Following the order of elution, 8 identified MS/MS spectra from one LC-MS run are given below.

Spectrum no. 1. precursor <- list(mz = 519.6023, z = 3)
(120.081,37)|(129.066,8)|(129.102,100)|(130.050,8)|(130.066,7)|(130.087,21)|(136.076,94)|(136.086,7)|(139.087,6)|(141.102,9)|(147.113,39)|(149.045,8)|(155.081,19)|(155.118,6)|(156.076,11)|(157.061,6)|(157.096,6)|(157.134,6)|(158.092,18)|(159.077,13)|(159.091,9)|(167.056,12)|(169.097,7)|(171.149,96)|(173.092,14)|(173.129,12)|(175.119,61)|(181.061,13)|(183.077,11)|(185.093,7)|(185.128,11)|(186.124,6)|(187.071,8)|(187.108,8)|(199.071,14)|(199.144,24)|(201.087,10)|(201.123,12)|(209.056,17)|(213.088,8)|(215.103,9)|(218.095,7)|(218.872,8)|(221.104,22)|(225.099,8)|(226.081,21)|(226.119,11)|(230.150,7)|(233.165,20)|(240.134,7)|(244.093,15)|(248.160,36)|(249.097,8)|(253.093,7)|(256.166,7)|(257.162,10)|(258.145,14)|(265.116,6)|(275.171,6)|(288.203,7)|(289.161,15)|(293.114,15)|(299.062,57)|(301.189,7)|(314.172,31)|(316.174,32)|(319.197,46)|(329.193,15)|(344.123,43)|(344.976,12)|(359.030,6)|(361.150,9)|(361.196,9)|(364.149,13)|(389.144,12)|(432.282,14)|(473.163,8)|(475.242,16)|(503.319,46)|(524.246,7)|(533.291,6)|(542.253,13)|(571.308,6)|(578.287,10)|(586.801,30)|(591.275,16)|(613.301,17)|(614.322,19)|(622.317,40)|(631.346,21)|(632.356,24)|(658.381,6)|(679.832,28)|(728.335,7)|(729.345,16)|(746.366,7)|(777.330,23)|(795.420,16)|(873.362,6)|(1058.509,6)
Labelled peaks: 158.09 = y1-NH3; 159.09 = imm W; 171.15 = a2; 175.12 = y1; 199.14 = b2; 289.16 = y3; 314.17 = b3; 316.17 = y5++; 542.25 = PSNKD internal; 578.29 = y10-NH3++; 586.80 = y10++; 614.32 = y5-NH3; 622.32 = y11++; 631.35 = y5; 679.83 = y12++; 728.34 = PSNKDW internal; 729.35 = y6-NH3; 746.37 = y6; 1058.51 = y9-NH3
Suggested sequence: VVDAPSNKDWRGGR (prob. 99%)
Modifications: none
Matched intensity: 27%

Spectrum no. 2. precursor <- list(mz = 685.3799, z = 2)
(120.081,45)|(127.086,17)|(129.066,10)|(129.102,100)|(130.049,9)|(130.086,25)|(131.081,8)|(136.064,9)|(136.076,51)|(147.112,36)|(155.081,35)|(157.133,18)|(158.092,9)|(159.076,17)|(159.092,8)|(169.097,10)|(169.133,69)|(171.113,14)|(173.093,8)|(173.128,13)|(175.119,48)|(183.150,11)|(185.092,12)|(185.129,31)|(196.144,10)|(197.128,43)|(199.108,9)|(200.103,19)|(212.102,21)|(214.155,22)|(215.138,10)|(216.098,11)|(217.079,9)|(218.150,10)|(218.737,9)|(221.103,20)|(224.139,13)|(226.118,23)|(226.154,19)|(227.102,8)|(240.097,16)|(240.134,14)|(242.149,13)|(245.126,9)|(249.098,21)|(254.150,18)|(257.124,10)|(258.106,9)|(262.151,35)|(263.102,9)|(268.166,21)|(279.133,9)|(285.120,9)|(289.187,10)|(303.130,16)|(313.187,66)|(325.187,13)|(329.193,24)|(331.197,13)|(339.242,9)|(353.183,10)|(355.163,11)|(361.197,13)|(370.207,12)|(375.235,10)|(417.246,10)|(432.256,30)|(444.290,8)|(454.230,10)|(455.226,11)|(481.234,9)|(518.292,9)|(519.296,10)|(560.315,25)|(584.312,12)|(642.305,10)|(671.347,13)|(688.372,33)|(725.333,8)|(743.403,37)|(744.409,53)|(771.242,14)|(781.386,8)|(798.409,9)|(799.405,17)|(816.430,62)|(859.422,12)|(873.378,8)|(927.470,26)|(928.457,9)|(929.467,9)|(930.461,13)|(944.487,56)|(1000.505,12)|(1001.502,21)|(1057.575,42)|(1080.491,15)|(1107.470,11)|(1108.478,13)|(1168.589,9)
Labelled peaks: 157.13 = a2; 158.09 = y1-NH3; 175.12 = y1; 185.13 = b2; 245.13 = y2-NH3; 262.15 = y2; 313.19 = b3; 370.21 = QLQ internal; 375.24 = y3; 432.26 = y4; 560.32 = y5; 584.31 = y10-H2O++; 671.35 = y6-NH3; 688.37 = y6; 799.41 = y7-NH3; 816.43 = y7; 927.47 = y8-NH3; 944.49 = y8; 1057.58 = y9
Suggested sequence: LAQLQQQQGISR (prob. 99%)
Modifications: none
Matched intensity: 29%
Looks chimeric with: LGPVAADPQTGAAAK, charge 2, m/z 683.87; its peaks: 147.11 = y1; 171.11 = b2; 218.15 = y2; 268.17 = b3; 289.19 = y3; 417.25 = y5; 518.29 = y6; 743.40 = y8; 929.47 = y10; 1000.51 = y11

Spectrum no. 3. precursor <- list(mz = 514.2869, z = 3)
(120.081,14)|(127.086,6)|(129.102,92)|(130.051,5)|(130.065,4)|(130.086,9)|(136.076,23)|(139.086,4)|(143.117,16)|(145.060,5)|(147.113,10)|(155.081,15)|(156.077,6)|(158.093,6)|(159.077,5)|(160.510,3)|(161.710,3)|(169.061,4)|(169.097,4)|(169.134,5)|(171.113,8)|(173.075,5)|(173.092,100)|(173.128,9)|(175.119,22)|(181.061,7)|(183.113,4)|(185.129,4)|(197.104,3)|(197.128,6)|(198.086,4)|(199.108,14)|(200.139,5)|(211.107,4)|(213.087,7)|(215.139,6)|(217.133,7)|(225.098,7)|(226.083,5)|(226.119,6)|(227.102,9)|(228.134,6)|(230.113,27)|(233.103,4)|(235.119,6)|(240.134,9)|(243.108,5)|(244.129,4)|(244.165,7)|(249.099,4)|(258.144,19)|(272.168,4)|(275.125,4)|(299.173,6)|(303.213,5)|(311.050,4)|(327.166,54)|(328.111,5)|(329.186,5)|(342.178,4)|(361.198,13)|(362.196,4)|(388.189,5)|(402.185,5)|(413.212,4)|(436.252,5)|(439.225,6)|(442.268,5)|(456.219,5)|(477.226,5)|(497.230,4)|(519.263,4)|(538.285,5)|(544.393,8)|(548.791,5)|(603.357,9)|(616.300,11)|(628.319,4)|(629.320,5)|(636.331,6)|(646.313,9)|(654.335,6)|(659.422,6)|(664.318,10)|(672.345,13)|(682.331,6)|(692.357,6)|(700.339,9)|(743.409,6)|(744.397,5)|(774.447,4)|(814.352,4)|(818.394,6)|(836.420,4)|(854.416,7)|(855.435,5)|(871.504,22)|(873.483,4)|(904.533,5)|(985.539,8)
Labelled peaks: 129.10 = y1-H2O; 130.09 = y1-NH3; 145.06 = b2; 147.11 = y1; 240.13 = b3-H2O; 258.14 = b3; 303.21 = y2; 329.19 = b4; 436.25 = y7++; 544.39 = y4; 548.79 = y9-NH3++; 659.42 = y5; 774.45 = y6; 871.50 = y7; 985.54 = y8
Suggested sequence: SGLAVQNPDDLKRK (prob. 90%)
Modifications: none
Matched intensity: 23%

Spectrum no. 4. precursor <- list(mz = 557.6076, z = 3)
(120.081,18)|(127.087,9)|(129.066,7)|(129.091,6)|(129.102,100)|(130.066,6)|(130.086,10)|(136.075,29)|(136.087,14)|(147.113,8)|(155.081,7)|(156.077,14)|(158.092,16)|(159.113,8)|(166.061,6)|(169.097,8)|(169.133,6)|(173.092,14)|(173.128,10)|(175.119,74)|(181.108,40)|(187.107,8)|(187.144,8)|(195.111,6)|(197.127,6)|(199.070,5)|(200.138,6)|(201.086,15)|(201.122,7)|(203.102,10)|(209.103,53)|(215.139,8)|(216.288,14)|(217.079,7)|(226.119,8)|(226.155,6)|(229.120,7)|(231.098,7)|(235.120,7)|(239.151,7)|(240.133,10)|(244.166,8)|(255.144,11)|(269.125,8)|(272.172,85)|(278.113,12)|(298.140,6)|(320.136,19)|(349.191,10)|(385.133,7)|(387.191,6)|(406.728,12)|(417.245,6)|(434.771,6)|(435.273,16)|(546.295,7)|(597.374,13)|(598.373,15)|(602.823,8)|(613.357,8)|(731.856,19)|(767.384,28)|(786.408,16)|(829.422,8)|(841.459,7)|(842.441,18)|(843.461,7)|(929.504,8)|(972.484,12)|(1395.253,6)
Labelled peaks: 158.09 = y1-NH3; 175.12 = y1; 181.11 = a2; 209.10 = b2; 320.14 = b3-H2O; 417.25 = y3; 546.30 = y4; 602.82 = y11++; 731.86 = y13++; 767.38 = y14++; 786.41 = y6-NH3
Suggested sequence: HAEESGASVTRELER (prob. 90%)
Modifications: none
Matched intensity: 28%

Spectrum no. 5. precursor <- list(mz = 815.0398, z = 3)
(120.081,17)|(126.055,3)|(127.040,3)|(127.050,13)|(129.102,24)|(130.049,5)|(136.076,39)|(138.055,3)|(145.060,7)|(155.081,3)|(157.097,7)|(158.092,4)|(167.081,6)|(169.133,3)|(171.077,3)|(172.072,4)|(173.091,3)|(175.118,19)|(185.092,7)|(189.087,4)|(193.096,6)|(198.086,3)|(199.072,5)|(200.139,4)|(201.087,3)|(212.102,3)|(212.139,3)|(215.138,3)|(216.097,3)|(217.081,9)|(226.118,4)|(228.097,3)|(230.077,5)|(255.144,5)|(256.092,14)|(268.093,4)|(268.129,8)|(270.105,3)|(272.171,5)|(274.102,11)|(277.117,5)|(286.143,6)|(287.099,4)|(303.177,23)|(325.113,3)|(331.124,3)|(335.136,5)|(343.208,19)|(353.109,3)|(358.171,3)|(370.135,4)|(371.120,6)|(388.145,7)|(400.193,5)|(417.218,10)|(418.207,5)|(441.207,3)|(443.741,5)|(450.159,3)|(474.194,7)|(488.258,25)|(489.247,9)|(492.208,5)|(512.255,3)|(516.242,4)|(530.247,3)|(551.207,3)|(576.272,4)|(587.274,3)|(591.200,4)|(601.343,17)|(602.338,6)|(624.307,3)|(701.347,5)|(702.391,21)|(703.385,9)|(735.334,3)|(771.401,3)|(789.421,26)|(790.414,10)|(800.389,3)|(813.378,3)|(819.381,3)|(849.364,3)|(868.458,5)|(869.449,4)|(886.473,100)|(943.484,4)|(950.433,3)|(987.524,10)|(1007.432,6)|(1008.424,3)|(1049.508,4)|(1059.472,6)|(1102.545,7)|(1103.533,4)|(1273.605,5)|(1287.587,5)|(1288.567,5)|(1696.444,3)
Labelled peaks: 120.08 = imm F; 127.05 = b2-H2O; 136.08 = imm Y; 145.06 = b2; 157.10 = PS-CO internal; 158.09 = y1-NH3; 167.08 = PS-H2O internal; 171.08 = ST-H2O internal; 172.07 = GN internal; 175.12 = y1; 185.09 = PS internal; 189.09 = ST internal; 198.09 = NT-H2O internal; 199.07 = SE-H2O internal; 200.14 = AK internal; 215.14 = TL internal; 216.10 = NT internal; 217.08 = SE internal; 230.08 = DN internal; 256.09 = b3-H2O; 274.10 = b3; 277.12 = EF internal; 287.10 = GND internal; 303.18 = y3; 331.12 = DNT internal; 335.14 = YGN internal; 358.17 = KDN internal; 388.15 = DNTG internal; 400.19 = y4-NH3; 417.22 = y4; 443.74 = y9++; 450.16 = YGND internal; 474.19 = b5-H2O; 488.26 = y5; 492.21 = b5; 601.34 = y6; 702.39 = y7; 735.33 = b7; 771.40 = y8-H2O; 789.42 = y8; 849.36 = b8; 868.46 = y9-H2O; 869.45 = y9-NH3; 886.47 = y9; 950.43 = b9; 987.52 = y10; 1007.43 = b10; 1102.55 = y11; 1273.61 = y13
Suggested sequence: GSEFAKDNTGYGNDTPSTLANGAR (prob. 99%)
Modifications: none
Matched intensity: 67%

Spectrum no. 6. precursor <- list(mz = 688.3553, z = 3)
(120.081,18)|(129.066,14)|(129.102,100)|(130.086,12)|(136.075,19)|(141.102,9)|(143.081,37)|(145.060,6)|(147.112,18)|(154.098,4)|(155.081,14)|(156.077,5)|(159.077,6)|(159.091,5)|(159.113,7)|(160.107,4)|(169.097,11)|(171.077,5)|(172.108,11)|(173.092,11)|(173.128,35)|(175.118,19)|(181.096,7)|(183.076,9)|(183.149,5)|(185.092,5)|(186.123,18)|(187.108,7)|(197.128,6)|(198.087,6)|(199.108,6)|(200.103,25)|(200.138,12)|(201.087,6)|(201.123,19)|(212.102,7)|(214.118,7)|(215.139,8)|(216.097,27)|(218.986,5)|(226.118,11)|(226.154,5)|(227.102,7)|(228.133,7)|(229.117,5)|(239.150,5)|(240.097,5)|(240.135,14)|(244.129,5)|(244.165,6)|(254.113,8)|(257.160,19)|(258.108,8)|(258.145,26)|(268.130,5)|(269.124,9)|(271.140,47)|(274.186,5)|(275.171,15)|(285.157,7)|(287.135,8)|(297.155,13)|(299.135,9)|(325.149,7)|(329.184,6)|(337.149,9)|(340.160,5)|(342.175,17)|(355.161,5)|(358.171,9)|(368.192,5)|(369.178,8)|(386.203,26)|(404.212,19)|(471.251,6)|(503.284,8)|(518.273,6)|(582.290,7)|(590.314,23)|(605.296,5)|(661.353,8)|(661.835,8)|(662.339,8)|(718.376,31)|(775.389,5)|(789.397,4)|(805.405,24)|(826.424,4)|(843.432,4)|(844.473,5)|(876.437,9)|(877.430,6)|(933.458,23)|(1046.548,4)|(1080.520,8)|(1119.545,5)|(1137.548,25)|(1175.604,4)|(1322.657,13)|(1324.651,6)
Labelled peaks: 120.08 = imm F; 129.10 = y1-H2O; 130.09 = y1-NH3; 143.08 = b2; 147.11 = y1; 198.09 = GAS-H2O internal; 216.10 = GAS internal; 226.12 = AAT-H2O internal; 244.13 = AAT internal; 254.11 = b3-NH3; 257.16 = y2-H2O; 258.15 = y2-NH3; 269.12 = ATN-H2O internal; 271.14 = b3; 275.17 = y2; 285.16 = NIG internal; 287.14 = ATN internal; 325.15 = b4-NH3; 342.18 = b4; 358.17 = AATN internal; 386.20 = y3-H2O; 404.21 = y3; 503.28 = y4; 590.31 = y5; 661.35 = y6; 661.84 = y14++; 662.34 = y14++ iso1; 718.38 = y7; 775.39 = y16++; 805.41 = y8; 876.44 = y9; 933.46 = y10; 1080.52 = y11; 1119.55 = y12-H2O; 1137.55 = y12; 1322.66 = y14
Suggested sequence: AAQAATNIGKGFGASGASVEQK (prob. 99%)
Modifications: none
Matched intensity: 55%

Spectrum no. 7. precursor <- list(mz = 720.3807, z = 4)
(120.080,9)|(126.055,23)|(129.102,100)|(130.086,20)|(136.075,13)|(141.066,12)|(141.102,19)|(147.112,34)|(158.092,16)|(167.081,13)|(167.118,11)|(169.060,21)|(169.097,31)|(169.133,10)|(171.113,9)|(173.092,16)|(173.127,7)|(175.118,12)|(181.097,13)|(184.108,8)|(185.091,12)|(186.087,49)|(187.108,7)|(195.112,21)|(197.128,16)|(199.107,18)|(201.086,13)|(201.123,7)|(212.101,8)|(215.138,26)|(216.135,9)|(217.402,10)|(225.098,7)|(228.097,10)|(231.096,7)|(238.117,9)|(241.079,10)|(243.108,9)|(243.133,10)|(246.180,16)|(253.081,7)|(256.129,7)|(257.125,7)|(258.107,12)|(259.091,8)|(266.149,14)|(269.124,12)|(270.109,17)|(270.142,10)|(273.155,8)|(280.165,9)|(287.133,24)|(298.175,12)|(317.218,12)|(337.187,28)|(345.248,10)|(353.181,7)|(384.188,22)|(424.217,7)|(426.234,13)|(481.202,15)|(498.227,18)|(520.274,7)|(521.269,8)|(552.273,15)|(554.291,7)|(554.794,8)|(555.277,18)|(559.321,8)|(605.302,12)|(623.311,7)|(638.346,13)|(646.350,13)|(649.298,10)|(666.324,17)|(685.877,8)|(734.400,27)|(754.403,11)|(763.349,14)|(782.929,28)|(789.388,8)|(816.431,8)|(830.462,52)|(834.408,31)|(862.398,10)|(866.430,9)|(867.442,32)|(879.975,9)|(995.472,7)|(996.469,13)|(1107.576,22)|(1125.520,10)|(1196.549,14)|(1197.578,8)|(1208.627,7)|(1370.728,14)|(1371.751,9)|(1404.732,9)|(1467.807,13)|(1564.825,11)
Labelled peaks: 129.10 = y1-H2O; 130.09 = y1-NH3; 147.11 = y1; 158.09 = a2; 169.06 = b2-NH3; 186.09 = b2; 238.12 = APS-H2O internal; 246.18 = y2; 256.13 = APS internal; 266.15 = PAP internal; 269.12 = b3-H2O; 270.11 = b3-NH3; 270.14 = ATP internal; 287.13 = b3; 317.22 = y3; 337.19 = PAPA internal; 353.18 = PAPS internal; 384.19 = b4; 424.22 = PAPSA internal; 498.23 = PSAQN internal; 520.27 = PPPVE internal; 521.27 = PAPAPS internal; 552.27 = b6; 605.30 = b7-H2O; 623.31 = b7; 638.35 = PPVESK internal; 685.88 = y13++; 734.40 = y14++; 782.93 = y15++; 789.39 = b9-H2O; 830.46 = y8; 879.98 = y17++; 1208.63 = b25-NH3++; 1370.73 = y13; 1467.81 = y14
Suggested sequence: NATPAPAPSAQNPPPPPVESKPSVTEAVK (prob. 90%)
Modifications: none
Matched intensity: 46%

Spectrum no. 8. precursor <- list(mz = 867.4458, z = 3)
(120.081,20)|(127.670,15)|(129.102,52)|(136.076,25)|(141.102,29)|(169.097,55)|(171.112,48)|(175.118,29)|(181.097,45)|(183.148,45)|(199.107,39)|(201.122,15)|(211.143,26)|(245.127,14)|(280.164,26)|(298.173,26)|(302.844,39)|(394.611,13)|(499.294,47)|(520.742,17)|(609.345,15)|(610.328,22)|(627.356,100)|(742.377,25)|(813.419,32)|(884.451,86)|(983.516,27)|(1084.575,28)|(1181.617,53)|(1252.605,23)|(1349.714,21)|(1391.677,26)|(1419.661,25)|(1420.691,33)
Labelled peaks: 120.08 = imm F; 136.08 = imm Y; 141.10 = PA-CO internal; 169.10 = PA internal; 171.11 = VA internal; 175.12 = y1; 181.10 = TP-H2O internal; 183.15 = a2; 199.11 = TP internal; 201.12 = TV internal; 211.14 = b2; 245.13 = PF internal; 280.16 = PTV-H2O internal; 298.17 = PTV internal; 499.29 = y4; 610.33 = y5-NH3; 627.36 = y5; 742.38 = y6; 813.42 = y7; 884.45 = y8; 983.52 = y9; 1084.58 = y10; 1181.62 = y11; 1349.71 = y13
Suggested sequence: IPFAGREYESTPAPTVAADQPINR (prob. 90%)
Modifications: none
Matched intensity: 77%

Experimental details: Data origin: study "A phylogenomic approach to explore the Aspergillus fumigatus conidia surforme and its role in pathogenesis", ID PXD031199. Sample conditions: material: conidial surface peptides (trypsin shaving); medium: potato dextrose agar. Protease: trypsin. Mass spectrometer: Q Exactive HF.